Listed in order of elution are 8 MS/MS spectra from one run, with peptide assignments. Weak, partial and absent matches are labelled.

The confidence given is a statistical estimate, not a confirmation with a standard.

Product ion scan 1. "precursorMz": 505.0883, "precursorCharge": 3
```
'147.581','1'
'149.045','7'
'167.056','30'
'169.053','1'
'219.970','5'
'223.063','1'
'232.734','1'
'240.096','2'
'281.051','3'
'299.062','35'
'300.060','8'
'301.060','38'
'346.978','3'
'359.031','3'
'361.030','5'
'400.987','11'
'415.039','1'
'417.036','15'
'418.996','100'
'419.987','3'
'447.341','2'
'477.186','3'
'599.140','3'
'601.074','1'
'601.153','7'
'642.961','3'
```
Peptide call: unassigned
Measured neutral mass: 1512.243 Da

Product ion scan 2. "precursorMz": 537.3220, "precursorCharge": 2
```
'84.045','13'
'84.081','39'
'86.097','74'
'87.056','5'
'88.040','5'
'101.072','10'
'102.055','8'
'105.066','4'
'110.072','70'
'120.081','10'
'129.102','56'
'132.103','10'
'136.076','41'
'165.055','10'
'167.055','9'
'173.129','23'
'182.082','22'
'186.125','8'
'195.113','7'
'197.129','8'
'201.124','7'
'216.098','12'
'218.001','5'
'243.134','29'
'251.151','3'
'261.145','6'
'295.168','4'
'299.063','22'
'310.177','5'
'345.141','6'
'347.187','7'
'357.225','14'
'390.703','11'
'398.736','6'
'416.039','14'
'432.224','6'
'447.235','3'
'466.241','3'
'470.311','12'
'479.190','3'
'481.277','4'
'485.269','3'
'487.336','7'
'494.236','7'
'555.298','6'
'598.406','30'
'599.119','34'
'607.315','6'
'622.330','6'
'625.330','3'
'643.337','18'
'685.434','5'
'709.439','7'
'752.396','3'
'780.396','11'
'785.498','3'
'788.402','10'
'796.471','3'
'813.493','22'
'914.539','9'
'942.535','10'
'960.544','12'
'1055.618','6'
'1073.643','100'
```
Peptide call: SLRIKSQEL (0.90); ISRIKQSEL (0.05)
Modifications: none
Measured neutral mass: 1072.629 Da
What each peak is under the best match:
```
'84.045','13' [imm(E-H2O)]
'84.081','39' [imm(K-NH3)]
'86.097','74' [imm(L/I)]
'87.056','5' [?]
'88.040','5' [?]
'101.072','10' [imm(Q)]
'102.055','8' [imm(E)]
'105.066','4' [?]
'110.072','70' [?]
'120.081','10' [?]
'129.102','56' [?]
'132.103','10' [y1]
'136.076','41' [?]
'165.055','10' [?]
'167.055','9' [?]
'173.129','23' [a2]
'182.082','22' [?]
'186.125','8' [?]
'195.113','7' [?]
'197.129','8' [?]
'201.124','7' [b2]
'216.098','12' [?]
'218.001','5' [?]
'243.134','29' [y2-H2O]
'251.151','3' [?]
'261.145','6' [y2]
'295.168','4' [?]
'299.063','22' [?]
'310.177','5' [?]
'345.141','6' [int. SQE]
'347.187','7' [?]
'357.225','14' [b3]
'390.703','11' [?]
'398.736','6' [b7-NH3(2+)]
'416.039','14' [?]
'432.224','6' [?]
'447.235','3' [?]
'466.241','3' [?]
'470.311','12' [b4]
'479.190','3' [?]
'481.277','4' [?]
'485.269','3' [?]
'487.336','7' [?]
'494.236','7' [?]
'555.298','6' [?]
'598.406','30' [b5]
'599.119','34' [?]
'607.315','6' [?]
'622.330','6' [?]
'625.330','3' [?]
'643.337','18' [?]
'685.434','5' [b6]
'709.439','7' [?]
'752.396','3' [?]
'780.396','11' [?]
'785.498','3' [a7]
'788.402','10' [?]
'796.471','3' [b7-NH3]
'813.493','22' [b7]
'914.539','9' [a8]
'942.535','10' [b8]
'960.544','12' [?]
'1055.618','6' [?]
'1073.643','100' [?]
```

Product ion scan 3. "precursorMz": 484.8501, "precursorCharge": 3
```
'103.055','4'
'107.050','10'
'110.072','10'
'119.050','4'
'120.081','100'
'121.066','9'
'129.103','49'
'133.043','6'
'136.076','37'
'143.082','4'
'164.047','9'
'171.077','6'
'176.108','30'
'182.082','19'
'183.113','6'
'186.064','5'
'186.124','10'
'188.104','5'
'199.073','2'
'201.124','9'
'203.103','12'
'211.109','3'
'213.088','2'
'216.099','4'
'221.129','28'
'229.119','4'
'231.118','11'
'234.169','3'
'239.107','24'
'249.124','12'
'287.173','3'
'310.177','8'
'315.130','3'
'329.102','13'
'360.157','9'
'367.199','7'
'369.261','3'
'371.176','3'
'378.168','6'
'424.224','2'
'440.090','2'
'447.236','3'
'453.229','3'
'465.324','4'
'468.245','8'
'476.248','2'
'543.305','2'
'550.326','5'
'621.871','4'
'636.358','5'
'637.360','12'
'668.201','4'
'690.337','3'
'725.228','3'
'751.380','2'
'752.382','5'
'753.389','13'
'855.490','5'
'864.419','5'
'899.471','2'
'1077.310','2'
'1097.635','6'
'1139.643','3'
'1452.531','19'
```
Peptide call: unassigned
Measured neutral mass: 1451.528 Da

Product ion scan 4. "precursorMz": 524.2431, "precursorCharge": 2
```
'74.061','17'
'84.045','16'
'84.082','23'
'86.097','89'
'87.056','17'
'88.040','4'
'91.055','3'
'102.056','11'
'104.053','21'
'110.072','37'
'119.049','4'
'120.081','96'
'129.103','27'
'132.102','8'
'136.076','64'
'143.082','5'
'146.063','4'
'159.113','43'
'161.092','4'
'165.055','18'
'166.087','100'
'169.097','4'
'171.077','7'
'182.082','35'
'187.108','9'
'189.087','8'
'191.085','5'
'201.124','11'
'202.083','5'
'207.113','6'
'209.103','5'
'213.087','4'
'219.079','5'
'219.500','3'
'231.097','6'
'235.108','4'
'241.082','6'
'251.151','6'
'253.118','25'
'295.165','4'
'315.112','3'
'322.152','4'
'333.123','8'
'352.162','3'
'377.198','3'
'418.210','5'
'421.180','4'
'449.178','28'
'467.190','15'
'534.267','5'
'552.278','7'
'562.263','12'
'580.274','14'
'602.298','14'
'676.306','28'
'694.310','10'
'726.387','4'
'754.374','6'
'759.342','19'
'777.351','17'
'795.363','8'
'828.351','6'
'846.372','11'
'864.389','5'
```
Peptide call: EEAHLNTSF (0.95)
Modifications: none
Measured neutral mass: 1046.472 Da
What each peak is:
```
'74.061','17' [imm(T)]
'84.045','16' [imm(E-H2O)]
'84.082','23' [?]
'86.097','89' [imm(L/I)]
'87.056','17' [imm(N)]
'88.040','4' [?]
'91.055','3' [?]
'102.056','11' [a1]
'104.053','21' [?]
'110.072','37' [imm(H)]
'119.049','4' [?]
'120.081','96' [imm(F)]
'129.103','27' [?]
'132.102','8' [?]
'136.076','64' [?]
'143.082','5' [?]
'146.063','4' [?]
'159.113','43' [?]
'161.092','4' [int. TS-CO]
'165.055','18' [?]
'166.087','100' [y1]
'169.097','4' [?]
'171.077','7' [int. TS-H2O]
'182.082','35' [?]
'187.108','9' [?]
'189.087','8' [int. TS]
'191.085','5' [?]
'201.124','11' [?]
'202.083','5' [?]
'207.113','6' [?]
'209.103','5' [int. AH]
'213.087','4' [?]
'219.079','5' [?]
'219.500','3' [?]
'231.097','6' [a2]
'235.108','4' [y2-H2O]
'241.082','6' [b2-H2O]
'251.151','6' [int. HL]
'253.118','25' [y2]
'295.165','4' [?]
'315.112','3' [?]
'322.152','4' [?]
'333.123','8' [?]
'352.162','3' [?]
'377.198','3' [?]
'418.210','5' [?]
'421.180','4' [?]
'449.178','28' [b4-H2O]
'467.190','15' [b4]
'534.267','5' [?]
'552.278','7' [a5]
'562.263','12' [b5-H2O]
'580.274','14' [b5]
'602.298','14' [?]
'676.306','28' [b6-H2O]
'694.310','10' [b6]
'726.387','4' [?]
'754.374','6' [?]
'759.342','19' [?]
'777.351','17' [b7-H2O]
'795.363','8' [b7]
'828.351','6' [?]
'846.372','11' [?]
'864.389','5' [b8-H2O]
```

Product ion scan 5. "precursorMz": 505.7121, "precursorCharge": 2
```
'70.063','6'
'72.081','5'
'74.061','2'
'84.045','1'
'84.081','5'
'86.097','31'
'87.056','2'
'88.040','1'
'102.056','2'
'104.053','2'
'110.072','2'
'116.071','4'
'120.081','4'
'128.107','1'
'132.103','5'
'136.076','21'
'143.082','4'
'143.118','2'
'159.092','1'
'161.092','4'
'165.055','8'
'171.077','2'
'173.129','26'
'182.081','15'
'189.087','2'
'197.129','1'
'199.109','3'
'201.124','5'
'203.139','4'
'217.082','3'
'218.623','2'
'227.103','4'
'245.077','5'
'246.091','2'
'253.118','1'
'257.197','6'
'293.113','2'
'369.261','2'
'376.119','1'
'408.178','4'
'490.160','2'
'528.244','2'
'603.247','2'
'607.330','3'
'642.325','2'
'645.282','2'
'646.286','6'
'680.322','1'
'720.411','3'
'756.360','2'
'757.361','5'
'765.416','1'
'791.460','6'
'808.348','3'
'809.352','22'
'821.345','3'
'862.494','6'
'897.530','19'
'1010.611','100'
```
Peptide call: DEMNIPEY (0.70); another sequence or form (0.30)
Measured neutral mass: 1009.410 Da
What each peak is:
```
'70.063','6' [?]
'72.081','5' [?]
'74.061','2' [?]
'84.045','1' [imm(E-H2O)]
'84.081','5' [?]
'86.097','31' [imm(L/I)]
'87.056','2' [imm(N)]
'88.040','1' [a1]
'102.056','2' [imm(E)]
'104.053','2' [imm(M)]
'110.072','2' [?]
'116.071','4' [?]
'120.081','4' [?]
'128.107','1' [?]
'132.103','5' [?]
'136.076','21' [imm(Y)]
'143.082','4' [?]
'143.118','2' [?]
'159.092','1' [?]
'161.092','4' [?]
'165.055','8' [?]
'171.077','2' [?]
'173.129','26' [?]
'182.081','15' [y1]
'189.087','2' [?]
'197.129','1' [?]
'199.109','3' [?]
'201.124','5' [?]
'203.139','4' [?]
'217.082','3' [a2]
'218.623','2' [?]
'227.103','4' [?]
'245.077','5' [b2]
'246.091','2' [?]
'253.118','1' [?]
'257.197','6' [?]
'293.113','2' [y2-H2O]
'369.261','2' [?]
'376.119','1' [b3]
'408.178','4' [y3]
'490.160','2' [b4]
'528.244','2' [?]
'603.247','2' [b5]
'607.330','3' [?]
'642.325','2' [?]
'645.282','2' [?]
'646.286','6' [?]
'680.322','1' [?]
'720.411','3' [?]
'756.360','2' [?]
'757.361','5' [?]
'765.416','1' [?]
'791.460','6' [?]
'808.348','3' [?]
'809.352','22' [?]
'821.345','3' [?]
'862.494','6' [?]
'897.530','19' [?]
'1010.611','100' [?]
```

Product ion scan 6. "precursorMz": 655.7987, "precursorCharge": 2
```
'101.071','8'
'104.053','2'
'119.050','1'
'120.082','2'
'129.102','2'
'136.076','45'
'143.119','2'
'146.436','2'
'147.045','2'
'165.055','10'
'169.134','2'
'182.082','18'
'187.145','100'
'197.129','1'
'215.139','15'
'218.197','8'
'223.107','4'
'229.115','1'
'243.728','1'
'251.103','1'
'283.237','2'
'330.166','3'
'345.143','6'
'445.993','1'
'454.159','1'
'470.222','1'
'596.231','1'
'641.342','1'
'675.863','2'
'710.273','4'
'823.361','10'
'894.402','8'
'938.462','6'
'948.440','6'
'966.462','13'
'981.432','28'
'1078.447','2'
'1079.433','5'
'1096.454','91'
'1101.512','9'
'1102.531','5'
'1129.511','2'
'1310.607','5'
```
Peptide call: TIDSERNPSEY (0.90)
Modifications: none
Measured neutral mass: 1309.583 Da
What each peak is:
```
'101.071','8' [?]
'104.053','2' [?]
'119.050','1' [?]
'120.082','2' [?]
'129.102','2' [?]
'136.076','45' [imm(Y)]
'143.119','2' [?]
'146.436','2' [?]
'147.045','2' [?]
'165.055','10' [?]
'169.134','2' [?]
'182.082','18' [y1]
'187.145','100' [a2]
'197.129','1' [b2-H2O]
'215.139','15' [b2]
'218.197','8' [?]
'223.107','4' [?]
'229.115','1' [?]
'243.728','1' [?]
'251.103','1' [?]
'283.237','2' [?]
'330.166','3' [b3]
'345.143','6' [?]
'445.993','1' [?]
'454.159','1' [?]
'470.222','1' [?]
'596.231','1' [?]
'641.342','1' [?]
'675.863','2' [?]
'710.273','4' [?]
'823.361','10' [?]
'894.402','8' [y7]
'938.462','6' [?]
'948.440','6' [?]
'966.462','13' [?]
'981.432','28' [y8]
'1078.447','2' [y9-H2O]
'1079.433','5' [y9-NH3]
'1096.454','91' [y9]
'1101.512','9' [a10]
'1102.531','5' [?]
'1129.511','2' [b10]
'1310.607','5' [?]
```

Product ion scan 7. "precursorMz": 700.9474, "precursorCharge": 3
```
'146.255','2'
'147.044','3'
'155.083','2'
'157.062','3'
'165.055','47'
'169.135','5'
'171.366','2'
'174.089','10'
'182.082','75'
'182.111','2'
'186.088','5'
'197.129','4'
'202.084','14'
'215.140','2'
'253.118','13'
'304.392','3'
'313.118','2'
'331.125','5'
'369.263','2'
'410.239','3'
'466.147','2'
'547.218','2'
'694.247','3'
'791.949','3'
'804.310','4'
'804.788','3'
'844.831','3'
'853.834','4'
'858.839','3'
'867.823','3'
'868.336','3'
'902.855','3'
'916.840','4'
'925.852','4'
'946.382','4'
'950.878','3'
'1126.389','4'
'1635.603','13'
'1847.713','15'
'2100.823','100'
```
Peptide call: no peptide assigned
Measured neutral mass: 2099.820 Da

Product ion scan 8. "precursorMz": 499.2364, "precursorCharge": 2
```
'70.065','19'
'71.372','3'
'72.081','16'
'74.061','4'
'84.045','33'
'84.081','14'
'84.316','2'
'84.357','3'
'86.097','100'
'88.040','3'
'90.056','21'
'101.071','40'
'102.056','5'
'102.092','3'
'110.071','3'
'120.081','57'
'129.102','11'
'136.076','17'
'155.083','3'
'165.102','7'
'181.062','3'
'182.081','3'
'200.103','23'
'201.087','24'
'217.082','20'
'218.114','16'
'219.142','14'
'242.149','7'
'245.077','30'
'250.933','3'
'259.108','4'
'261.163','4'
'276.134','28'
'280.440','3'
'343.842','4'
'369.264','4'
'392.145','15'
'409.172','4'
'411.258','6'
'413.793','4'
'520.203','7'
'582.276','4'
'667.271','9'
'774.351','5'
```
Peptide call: DEFQFLQA (0.95)
Modifications: none
Measured neutral mass: 996.458 Da
What each peak is:
```
'70.065','19' [?]
'71.372','3' [?]
'72.081','16' [?]
'74.061','4' [?]
'84.045','33' [imm(E-H2O)]
'84.081','14' [?]
'84.316','2' [?]
'84.357','3' [?]
'86.097','100' [imm(L/I)]
'88.040','3' [a1]
'90.056','21' [y1]
'101.071','40' [imm(Q)]
'102.056','5' [imm(E)]
'102.092','3' [?]
'110.071','3' [?]
'120.081','57' [imm(F)]
'129.102','11' [?]
'136.076','17' [?]
'155.083','3' [?]
'165.102','7' [?]
'181.062','3' [?]
'182.081','3' [?]
'200.103','23' [y2-H2O]
'201.087','24' [y2-NH3]
'217.082','20' [a2]
'218.114','16' [y2]
'219.142','14' [?]
'242.149','7' [int. LQ]
'245.077','30' [b2]
'250.933','3' [?]
'259.108','4' [?]
'261.163','4' [?]
'276.134','28' [int. FQ]
'280.440','3' [?]
'343.842','4' [?]
'369.264','4' [?]
'392.145','15' [b3]
'409.172','4' [?]
'411.258','6' [?]
'413.793','4' [?]
'520.203','7' [b4]
'582.276','4' [?]
'667.271','9' [b5]
'774.351','5' [?]
```

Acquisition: Taxonomy: Homo sapiens. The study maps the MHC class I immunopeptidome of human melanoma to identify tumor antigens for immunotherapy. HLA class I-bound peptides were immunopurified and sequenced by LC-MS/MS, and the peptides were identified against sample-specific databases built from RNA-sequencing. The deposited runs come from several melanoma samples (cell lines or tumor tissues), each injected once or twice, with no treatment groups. Experimental condition: extract: MHC class I immunoprecipitated peptides. The peptides went into the measurement without being digested by a protease. The experiment used orbitrap as its mass spectrometer.